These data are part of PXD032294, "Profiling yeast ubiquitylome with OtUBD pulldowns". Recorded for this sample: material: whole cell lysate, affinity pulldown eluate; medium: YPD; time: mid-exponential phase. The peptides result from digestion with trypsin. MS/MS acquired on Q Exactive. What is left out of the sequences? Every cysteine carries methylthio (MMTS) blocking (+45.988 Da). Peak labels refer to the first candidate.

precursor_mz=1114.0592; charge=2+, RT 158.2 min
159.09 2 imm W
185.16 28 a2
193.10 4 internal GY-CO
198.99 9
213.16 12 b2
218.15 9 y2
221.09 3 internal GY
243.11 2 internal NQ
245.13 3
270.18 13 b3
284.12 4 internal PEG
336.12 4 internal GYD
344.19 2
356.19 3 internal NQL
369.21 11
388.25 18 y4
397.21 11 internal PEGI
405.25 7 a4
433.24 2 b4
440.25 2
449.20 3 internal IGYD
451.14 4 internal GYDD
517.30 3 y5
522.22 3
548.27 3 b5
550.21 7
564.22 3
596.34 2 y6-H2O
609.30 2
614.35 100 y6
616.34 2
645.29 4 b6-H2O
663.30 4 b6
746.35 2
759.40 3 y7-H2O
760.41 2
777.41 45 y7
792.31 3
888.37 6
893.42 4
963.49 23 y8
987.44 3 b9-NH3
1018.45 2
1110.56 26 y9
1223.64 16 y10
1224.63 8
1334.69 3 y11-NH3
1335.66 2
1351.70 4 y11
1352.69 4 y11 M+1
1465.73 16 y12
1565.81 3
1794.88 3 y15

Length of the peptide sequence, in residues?
Residues: 19.

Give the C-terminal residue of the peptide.
K, that is, lysine.

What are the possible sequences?
VIGYDDVNQLFWYPEGIAK
Chance of being right: 0.99

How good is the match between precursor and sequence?
Since the calculated m/z is 1114.0571, the error works out to +1.9 ppm.

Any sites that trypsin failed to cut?
No, none.

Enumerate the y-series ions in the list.
y2, y4, y5, y6, y7, y8, y9, y10, y11, y12 and y15.